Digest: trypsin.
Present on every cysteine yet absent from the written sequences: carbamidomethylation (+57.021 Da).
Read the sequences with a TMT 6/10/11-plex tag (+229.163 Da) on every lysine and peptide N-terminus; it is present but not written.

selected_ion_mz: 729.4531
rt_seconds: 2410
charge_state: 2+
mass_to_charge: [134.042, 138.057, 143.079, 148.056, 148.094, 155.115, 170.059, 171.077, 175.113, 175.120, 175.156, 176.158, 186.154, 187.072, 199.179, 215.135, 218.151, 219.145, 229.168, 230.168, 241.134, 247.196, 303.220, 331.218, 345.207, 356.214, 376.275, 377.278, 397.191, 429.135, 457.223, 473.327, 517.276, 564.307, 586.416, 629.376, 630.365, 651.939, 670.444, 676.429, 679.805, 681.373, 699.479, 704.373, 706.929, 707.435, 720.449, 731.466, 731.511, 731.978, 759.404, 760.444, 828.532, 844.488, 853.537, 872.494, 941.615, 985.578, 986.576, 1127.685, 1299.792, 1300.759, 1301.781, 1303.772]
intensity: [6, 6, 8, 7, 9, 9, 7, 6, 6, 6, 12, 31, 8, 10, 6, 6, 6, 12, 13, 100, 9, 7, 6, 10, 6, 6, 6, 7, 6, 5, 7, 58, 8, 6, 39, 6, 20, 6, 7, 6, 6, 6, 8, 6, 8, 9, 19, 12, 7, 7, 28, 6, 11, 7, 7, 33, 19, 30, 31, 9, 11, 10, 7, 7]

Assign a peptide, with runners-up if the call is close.
* TGELEILPK (confidence 0.99)

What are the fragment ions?
376.275 y1 | 473.327 y2 | 586.416 y3 | 828.532 y5 | 941.615 y6 | 1127.685 y8 | 331.218 b1 | 517.276 b3 | 630.365 b4 | 759.404 b5 | 872.494 b6 | 985.578 b7 | 303.220 a1 | 720.449 prec-H2O++ | 356.214 internal LEI | 230.168 whole tag | 986.576 b7 isotope

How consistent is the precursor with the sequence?
Error +0.7 ppm vs. calculated m/z 729.4526.

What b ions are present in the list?
b1, b3, b4, b5, b6 and b7.